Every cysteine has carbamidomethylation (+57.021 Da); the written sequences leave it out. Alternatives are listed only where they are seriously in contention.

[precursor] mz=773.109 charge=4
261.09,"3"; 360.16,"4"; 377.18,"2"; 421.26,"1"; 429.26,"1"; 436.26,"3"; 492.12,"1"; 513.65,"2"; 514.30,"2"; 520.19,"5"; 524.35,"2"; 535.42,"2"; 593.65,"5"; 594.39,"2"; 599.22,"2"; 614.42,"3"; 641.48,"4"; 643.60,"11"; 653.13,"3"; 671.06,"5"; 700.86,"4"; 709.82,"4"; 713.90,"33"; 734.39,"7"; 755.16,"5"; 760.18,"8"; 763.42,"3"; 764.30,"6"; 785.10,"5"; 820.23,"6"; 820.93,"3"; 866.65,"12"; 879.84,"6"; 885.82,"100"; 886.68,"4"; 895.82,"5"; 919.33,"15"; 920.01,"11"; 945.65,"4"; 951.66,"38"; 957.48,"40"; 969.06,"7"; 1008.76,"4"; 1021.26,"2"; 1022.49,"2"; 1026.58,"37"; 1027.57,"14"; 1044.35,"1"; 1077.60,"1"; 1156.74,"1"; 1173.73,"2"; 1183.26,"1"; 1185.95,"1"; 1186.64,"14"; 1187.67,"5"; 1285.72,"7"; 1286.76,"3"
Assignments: 885.82 y21+++ or b22+++, 957.48 y23+++, 919.33 y22+++ or y7-NH3, 866.65 y13++, 734.39 y11++, 820.23 y19+++, 785.10 y12++, 641.48 y10++
Sequence: GYNTPVFSHQNLYTWGQCTYHVFNR, probability 99%
Mods: only the fixed ones
Share of listed intensity explained: 39%
Cleavages seen: 6 of 24
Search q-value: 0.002
Precursor neutral mass: 3088.407 Da

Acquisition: The sample was prepared from Staphylococcus aureus subsp. aureus str. Newman. Recorded for this sample: strain: Newman; material: cells; medium: chemically defined medium without methionine; treatment: methionine addition after methionine deprivation; dose: 10 mM methionine. The proteins were cleaved with trypsin. MS2 resolution: low (0.5 m/z tolerance).